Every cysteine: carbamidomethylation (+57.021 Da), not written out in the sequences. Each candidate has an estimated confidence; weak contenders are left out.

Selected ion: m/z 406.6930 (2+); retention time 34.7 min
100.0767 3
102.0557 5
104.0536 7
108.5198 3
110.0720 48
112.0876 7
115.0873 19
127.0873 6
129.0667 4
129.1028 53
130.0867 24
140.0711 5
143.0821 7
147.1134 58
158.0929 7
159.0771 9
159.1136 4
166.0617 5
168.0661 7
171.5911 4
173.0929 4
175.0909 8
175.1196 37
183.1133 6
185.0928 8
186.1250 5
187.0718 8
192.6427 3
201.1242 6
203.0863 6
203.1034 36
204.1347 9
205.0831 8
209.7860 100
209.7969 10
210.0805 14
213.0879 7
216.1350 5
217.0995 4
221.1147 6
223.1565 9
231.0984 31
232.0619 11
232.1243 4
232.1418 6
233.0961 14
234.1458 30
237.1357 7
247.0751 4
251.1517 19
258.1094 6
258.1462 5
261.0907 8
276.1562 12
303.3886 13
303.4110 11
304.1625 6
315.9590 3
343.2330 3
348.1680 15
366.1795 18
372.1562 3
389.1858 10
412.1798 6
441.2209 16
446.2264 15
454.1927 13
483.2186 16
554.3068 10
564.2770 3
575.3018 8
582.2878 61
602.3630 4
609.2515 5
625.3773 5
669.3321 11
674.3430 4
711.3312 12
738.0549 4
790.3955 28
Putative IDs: {"TEVAGEGK plus a sodium ion in place of a proton (+21.982 Da), site not determined": 0.90}
Protein: Probable enoyl-CoA hydratase, mitochondrial (Echs1, Q7JR58)
Organism: Drosophila melanogaster
Peaks accounted for: 582.2878 y(6), 147.1134 y(1), 129.1028 y(1)-H2O, 203.1034 a(2), 231.0984 b(2), 130.0867 y(1)-NH3, 483.2186 y(5), 711.3312 y(7), 204.1347 y(2), 213.0879 b(2)-H2O, 412.1798 y(4), 102.0557 imm E, 609.2515 b(6), 186.1250 y(2)-H2O, 564.2770 y(6)-H2O

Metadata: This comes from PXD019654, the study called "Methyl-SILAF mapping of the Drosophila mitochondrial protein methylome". Sample origin: Drosophila melanogaster. Digest: trypsin. Fragmentation = HCD.